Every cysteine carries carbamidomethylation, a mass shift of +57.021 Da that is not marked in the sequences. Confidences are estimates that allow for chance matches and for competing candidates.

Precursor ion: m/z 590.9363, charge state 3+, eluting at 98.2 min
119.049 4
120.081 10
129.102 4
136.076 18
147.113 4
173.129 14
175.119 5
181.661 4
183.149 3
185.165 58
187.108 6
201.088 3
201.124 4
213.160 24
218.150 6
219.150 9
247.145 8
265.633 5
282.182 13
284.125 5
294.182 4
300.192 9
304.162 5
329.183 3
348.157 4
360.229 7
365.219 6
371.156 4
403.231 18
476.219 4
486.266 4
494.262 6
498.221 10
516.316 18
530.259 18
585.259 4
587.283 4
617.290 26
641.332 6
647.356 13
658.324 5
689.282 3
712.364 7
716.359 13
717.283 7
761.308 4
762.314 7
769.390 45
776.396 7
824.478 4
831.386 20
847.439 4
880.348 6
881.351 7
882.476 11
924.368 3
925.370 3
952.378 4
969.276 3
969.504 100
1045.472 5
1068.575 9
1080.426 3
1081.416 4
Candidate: PIATPEVYAEMLGQAK + an iron(III) ion in place of three protons (+52.911 Da) (site open)
Chance of being right: 90%
Protein: Fructose-bisphosphate aldolase (fba, P9WQA3)
Protein's organism: Mycobacterium tuberculosis
Measured neutral mass: 1769.787 Da
Peak assignments: y1-H2O+ at 129.102; imm. Y at 136.076; y1+ at 147.113; a2+ at 183.149; y2-NH3+ at 201.124; y2+ at 218.150; b3+ at 282.182; y3-NH3+ at 329.183; b4-H2O+ at 365.219; y4+ at 403.231; y5+ at 516.316; p-NH3+++ at 585.259; y6+ at 647.356; b7+ at 761.308; y7+ at 776.396; y8+ at 847.439; b8+ at 924.368; b8+ 13C at 925.370

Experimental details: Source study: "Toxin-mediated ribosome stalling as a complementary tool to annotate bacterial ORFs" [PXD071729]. This one is from Mycobacterium tuberculosis H37Rv. Protein digestion was performed with trypsin. Which instrument? Orbitrap Eclipse.